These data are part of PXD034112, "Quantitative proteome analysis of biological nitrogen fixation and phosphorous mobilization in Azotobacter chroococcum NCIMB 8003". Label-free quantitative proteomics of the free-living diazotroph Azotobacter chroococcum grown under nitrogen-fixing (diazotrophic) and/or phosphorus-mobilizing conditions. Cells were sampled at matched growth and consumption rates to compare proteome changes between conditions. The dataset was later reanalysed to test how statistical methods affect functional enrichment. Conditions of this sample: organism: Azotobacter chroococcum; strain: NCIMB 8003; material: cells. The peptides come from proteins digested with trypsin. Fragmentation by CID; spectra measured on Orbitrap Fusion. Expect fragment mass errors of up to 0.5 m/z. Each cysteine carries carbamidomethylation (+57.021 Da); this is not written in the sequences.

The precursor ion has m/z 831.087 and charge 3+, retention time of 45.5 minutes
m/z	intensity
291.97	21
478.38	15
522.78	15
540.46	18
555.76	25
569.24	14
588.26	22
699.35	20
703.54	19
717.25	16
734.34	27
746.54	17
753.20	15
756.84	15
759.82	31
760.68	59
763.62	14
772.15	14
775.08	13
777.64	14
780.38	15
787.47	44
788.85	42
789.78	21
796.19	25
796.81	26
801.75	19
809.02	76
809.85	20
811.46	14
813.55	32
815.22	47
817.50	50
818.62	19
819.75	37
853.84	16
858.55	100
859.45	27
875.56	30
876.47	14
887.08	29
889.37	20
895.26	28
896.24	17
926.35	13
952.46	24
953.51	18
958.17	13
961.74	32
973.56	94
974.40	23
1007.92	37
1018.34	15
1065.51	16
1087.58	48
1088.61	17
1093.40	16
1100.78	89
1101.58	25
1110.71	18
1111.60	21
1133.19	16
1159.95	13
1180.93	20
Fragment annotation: 555.76: y10^2 | 588.26: y5 | 759.82: b12^2 | 760.68: y13^2 | 787.47: y7 | 809.02: y14^2 | 817.50: b13^2 | 858.55: y8 | 859.45: y8 M+1 | 875.56: b7 | 876.47: b7 M+1 | 887.08: y15^2 | 952.46: b16^2 | 973.56: y9 | 974.40: y9 M+1 | 1007.92: y17^2 | 1087.58: b9 | 1088.61: b9 M+1 | 1100.78: y19^2 | 1110.71: y10
Plausible peptides:
- YQADLKRPDFFHDAAQENAVR | secure
Modifications: none | Formula: C110H163N33O34 | Monoisotopic mass: 2490.2040 Da | Bond coverage: 11 of 20 | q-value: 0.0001 | Observed mass: 2490.239 Da